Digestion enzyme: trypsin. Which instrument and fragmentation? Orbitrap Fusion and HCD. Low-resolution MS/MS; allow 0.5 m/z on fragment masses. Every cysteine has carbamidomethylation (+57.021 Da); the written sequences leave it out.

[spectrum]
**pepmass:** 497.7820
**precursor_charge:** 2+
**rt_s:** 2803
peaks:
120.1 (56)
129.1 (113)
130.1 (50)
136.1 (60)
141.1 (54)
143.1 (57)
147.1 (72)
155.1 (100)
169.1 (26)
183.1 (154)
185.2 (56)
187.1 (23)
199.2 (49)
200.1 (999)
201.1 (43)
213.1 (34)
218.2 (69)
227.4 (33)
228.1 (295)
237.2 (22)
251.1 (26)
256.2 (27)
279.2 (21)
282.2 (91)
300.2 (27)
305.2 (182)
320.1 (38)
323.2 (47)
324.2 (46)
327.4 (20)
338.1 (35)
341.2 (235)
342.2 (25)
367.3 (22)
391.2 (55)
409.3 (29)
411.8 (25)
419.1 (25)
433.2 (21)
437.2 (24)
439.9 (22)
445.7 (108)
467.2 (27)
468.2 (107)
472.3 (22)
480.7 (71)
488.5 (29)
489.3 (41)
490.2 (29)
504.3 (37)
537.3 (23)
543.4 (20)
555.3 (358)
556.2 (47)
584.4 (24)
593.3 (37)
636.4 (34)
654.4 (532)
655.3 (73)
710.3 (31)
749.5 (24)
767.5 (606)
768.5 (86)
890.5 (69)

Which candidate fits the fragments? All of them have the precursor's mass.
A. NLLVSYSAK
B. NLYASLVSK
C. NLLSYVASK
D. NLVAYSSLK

A.

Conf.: 99%
Marked peaks: 129.1 y1-H2O, 136.1 imm(Y), 147.1 y1, 200.1 a2, 218.2 y2, 228.1 b2, 305.2 y3, 323.2 b3-H2O, 341.2 b3, 468.2 y4, 537.3 y5-H2O, 555.3 y5, 556.2 y5 iso1, 636.4 y6-H2O, 654.4 y6, 655.3 y6 iso1, 767.5 y7, 768.5 y7 iso1